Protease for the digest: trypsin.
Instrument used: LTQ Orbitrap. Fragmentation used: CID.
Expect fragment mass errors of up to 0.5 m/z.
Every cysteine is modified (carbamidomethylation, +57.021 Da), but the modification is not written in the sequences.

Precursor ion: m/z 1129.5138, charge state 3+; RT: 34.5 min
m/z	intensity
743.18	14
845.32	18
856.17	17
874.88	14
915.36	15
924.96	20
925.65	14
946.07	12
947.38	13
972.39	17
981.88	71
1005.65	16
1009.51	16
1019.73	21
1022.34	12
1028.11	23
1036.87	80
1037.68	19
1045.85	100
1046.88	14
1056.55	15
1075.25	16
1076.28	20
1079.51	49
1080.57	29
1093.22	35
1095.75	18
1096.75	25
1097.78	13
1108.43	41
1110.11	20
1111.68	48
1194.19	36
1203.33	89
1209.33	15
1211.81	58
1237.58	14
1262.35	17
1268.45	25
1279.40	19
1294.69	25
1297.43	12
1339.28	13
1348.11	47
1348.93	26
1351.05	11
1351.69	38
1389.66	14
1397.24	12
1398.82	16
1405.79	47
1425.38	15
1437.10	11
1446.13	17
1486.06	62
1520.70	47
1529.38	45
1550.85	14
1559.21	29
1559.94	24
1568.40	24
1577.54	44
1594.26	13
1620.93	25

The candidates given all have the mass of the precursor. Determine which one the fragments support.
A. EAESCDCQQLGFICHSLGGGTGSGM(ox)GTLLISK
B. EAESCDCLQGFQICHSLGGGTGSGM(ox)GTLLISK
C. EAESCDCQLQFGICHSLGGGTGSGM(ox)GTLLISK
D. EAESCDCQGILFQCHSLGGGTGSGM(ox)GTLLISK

B, peptide EAESCDCLQGFQICHSLGGGTGSGM(ox)GTLLISK. Number of matched b and y ions: 20 for A, 23 for B, 21 for C and 18 for D.

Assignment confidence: almost certain, 99%
Ion assignments:
m/z 845.32: y18++
m/z 924.96: y19++
m/z 947.38: b8-H2O
m/z 981.88: y20++
m/z 1009.51: b17-H2O++
m/z 1022.34: y10
m/z 1045.85: y21++
m/z 1076.28: b9-NH3
m/z 1079.51: y11
m/z 1080.57: y11 isotope
m/z 1093.22: b9
m/z 1211.81: y24++
m/z 1237.58: y13
m/z 1268.45: y25++
m/z 1279.40: b11-H2O
m/z 1294.69: y14
m/z 1297.43: b11
m/z 1348.11: y26++
m/z 1351.69: y15
m/z 1405.79: y27++
m/z 1425.38: b12
m/z 1486.06: y28++
m/z 1520.70: b29++
m/z 1529.38: y29++
m/z 1568.40: b30-H2O++
m/z 1577.54: b30++